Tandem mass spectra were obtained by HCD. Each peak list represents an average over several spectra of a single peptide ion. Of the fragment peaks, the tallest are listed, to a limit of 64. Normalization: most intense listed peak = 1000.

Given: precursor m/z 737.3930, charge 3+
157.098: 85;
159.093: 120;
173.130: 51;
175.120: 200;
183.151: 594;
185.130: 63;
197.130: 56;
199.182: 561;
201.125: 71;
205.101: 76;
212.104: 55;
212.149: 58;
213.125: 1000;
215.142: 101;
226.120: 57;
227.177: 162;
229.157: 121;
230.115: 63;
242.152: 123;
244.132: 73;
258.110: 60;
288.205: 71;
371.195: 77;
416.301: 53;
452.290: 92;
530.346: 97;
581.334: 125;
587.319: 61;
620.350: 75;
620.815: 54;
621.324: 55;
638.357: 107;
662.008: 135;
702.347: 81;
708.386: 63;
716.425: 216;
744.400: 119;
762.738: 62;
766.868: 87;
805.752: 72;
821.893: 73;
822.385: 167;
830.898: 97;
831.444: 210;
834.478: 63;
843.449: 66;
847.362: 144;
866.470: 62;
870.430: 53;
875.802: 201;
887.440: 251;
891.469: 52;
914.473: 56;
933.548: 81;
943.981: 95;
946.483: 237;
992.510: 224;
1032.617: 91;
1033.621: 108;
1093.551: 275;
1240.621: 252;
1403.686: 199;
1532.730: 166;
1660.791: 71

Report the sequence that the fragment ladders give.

Precursor neutral mass is 2209.157 Da (m/z 737.3930, charge state 3+).

y series read C-terminus first; origin at water plus a proton (19.018):
y1 175.120: +156.102 = R
y2 288.205: +113.085 = L/I
y3 416.301: +128.096 = K
y4 530.346: +114.045 = N
y5 716.425: +186.079 = W
y7 946.483: +230.058 = maybe D + D
y8 1093.551: +147.068 = F
y9 1240.621: +147.070 = F
y10 1403.686: +163.065 = Y
y11 1532.730: +129.044 = E
y12 1660.791: +128.061 = Q
From the last y ion to the intact peptide (MH+): 549.37 = residues left unassigned

Combined: [gap 549.37]QEYFF[gap 230.058]WNKLR. These steps give only the mass of each gap. Mass does not tell L from I, so L stands for either.

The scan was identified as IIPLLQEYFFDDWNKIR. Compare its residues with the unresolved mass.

IIPLL accounts for the 549.37 gap (calc. 549.389).
DD accounts for the 230.058 gap (calc. 230.054).
The peptide's calculated mass is 2209.157 Da.

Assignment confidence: very high
Peak labels:
- 175.120: y1
- 288.205: y2
- 416.301: y3
- 530.346: y4
- 716.425: y5
- 946.483: y7
- 1093.551: y8
- 1240.621: y9
- 620.815: y9^2
- 1403.686: y10
- 702.347: y10^2
- 1532.730: y11
- 766.868: y11^2
- 1660.791: y12
- 830.898: y12^2
- 887.440: y13^2
- 943.981: y14^2
- 992.510: y15^2
- 662.008: y15^3
- 227.177: b2
- 821.893: y12-18^2
- 822.385: y12-17^2
- 199.182: a2
- 230.115: int(QE-28)
- 242.152: int(LQ)
- 258.110: int(QE)
- 371.195: int(LQE)
- 452.290: int(PLLQ)
- 581.334: int(PLLQE)
- 744.400: int(PLLQEY)
- 159.093: W immonium
- 621.324: y9^2+i